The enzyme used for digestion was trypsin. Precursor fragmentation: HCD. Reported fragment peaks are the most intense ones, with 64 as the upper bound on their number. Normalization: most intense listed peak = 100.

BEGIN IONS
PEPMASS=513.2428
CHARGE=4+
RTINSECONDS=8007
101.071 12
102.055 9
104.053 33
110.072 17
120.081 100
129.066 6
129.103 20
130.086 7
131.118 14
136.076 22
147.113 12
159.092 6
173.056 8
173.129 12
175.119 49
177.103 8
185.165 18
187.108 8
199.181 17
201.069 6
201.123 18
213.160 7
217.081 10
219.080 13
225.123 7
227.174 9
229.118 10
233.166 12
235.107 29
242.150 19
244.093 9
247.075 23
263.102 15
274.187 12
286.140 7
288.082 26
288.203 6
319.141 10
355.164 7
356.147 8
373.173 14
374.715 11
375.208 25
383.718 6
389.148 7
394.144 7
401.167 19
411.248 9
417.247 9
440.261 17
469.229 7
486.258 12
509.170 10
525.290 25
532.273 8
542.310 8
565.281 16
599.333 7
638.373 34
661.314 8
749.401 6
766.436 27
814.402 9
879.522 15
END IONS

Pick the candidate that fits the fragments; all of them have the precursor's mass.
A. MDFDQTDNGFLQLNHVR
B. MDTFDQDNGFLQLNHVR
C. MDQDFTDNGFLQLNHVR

A

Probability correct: 99%
Explained peaks: {"immonium F": 120.081, "y1": 175.119, "y5": 638.373, "immonium M": 104.053, "int DF-CO": 235.107, "y6": 766.436, "y4": 525.290, "y6-NH3 2+": 375.208, "b2": 247.075, "int LQ": 242.150, "immonium H": 110.072, "y7 2+": 440.261, "int DF": 263.102, "y7": 879.522, "a2": 219.080, "y2": 274.187, "immonium Q": 101.071, "int NGF": 319.141, "int TD": 217.081, "b4": 509.170, "int DQ": 244.093, "y3": 411.248, "y9 2+": 542.310, "b3": 394.144, "y10 2+": 599.333, "y6 2+": 383.718, "y6-NH3": 749.401}